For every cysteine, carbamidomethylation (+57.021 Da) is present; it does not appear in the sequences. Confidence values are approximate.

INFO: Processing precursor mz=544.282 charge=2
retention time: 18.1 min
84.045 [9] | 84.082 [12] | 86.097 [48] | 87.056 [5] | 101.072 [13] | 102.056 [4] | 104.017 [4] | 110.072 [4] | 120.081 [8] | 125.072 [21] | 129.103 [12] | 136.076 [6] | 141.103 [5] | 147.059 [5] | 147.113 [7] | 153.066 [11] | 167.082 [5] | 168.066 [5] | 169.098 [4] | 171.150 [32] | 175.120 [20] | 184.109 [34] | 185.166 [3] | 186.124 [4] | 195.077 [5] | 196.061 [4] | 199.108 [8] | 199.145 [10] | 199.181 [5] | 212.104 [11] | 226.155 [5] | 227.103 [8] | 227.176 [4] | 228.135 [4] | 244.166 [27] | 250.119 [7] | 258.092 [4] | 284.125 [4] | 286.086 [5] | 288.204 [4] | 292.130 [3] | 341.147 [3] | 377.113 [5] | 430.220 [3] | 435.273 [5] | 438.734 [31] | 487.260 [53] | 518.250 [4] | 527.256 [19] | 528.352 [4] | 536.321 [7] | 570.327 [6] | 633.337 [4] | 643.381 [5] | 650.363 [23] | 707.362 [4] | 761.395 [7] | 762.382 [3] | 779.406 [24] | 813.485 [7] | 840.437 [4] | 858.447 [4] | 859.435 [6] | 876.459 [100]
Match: NPPENTFLR - very high
Intensity explained: 61%
Bond coverage: 8 of 8
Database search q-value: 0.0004
Species: Homo sapiens
Neutral mass: 1086.549 Da
Residues the ladder does not order: none
Fragment matches: 175.120 = y_1 | 288.204 = y_2 | 435.273 = y_3 | 536.321 = y_4 | 650.363 = y_5 | 779.406 = y_6 | 876.459 = y_7 | 438.734 = y_7++ | 487.260 = y_8++ | 212.104 = b_2 | 633.337 = y_5-NH3 | 761.395 = y_6-H2O | 762.382 = y_6-NH3 | 858.447 = y_7-H2O | 859.435 = y_7-NH3 | 430.220 = y_7-NH3++ | 195.077 = b_2-NH3 | 292.130 = b_3-NH3 | 87.056 = a_1 | 184.109 = a_2 | 199.108 = internal PE-CO | 227.103 = internal PE | 341.147 = internal PEN | 84.045 = immonium E-H2O | 86.097 = immonium L/I | 102.056 = immonium E | 120.081 = immonium F

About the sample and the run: In terms of species, the sample is from Homo sapiens. Recorded for this sample: material: pulmonary fibroblasts; fraction: gel band 7; extract: silver-stained gel band, in-gel tryptic digest. Protease: trypsin. Acquisition details: instrument Orbitrap Eclipse, fragmentation HCD.